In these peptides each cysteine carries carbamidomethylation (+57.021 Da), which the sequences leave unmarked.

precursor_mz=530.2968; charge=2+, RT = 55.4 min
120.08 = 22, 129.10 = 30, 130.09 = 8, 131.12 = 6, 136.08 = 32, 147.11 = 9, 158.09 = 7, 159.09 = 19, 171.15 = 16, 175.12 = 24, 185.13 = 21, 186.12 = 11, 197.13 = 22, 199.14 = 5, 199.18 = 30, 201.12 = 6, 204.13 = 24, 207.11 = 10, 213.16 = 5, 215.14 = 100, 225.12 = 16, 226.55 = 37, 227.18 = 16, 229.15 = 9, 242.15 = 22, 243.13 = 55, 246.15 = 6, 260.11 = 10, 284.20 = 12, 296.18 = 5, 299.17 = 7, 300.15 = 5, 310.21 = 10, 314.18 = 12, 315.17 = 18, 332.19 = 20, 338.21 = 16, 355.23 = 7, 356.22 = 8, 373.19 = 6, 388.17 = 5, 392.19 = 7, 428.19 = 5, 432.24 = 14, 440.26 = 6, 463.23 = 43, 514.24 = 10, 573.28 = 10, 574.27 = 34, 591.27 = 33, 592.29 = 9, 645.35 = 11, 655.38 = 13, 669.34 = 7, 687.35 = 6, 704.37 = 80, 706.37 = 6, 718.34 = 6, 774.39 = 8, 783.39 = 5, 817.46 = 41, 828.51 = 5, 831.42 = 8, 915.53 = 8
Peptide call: ELILQMQGK, probability 99%
PTMs: none
Molecular formula: C46H82N12O14S
Precursor mass error: -0.3 ppm
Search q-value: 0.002
Protein: Hydroxyacid dehydrogenase (CBS1_01925, A0ABX5QQI4)
Position in protein: 217-225
Organism: Fervidobacterium changbaicum
Order not shown by the fragments: E1-L2, L4-Q5
Assignments: 129.10 is y1-H2O | 130.09 is y1-NH3 | 147.11 is y1 | 186.12 is y2-H2O | 199.18 is int. LI-CO | 204.13 is y2 | 215.14 is a2 | 225.12 is b2-H2O | 227.18 is int. LI | 242.15 is int. LQ | 243.13 is b2 | 260.11 is int. QM | 314.18 is y3-H2O | 315.17 is y3-NH3 | 332.19 is y3 | 338.21 is b3-H2O | 355.23 is int. ILQ | 356.22 is b3 | 373.19 is int. LQM | 388.17 is int. QMQ | 463.23 is y4 | 574.27 is y5-NH3 | 687.35 is y6-NH3 | 704.37 is y6 | 817.46 is y7

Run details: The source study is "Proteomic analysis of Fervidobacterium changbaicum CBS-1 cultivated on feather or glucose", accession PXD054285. Taxonomy: Fervidobacterium changbaicum. Experimental condition: strain: CBS-1; genome: CP026721. The peptides come from proteins digested with trypsin. Which instrument? Orbitrap Exploris 480.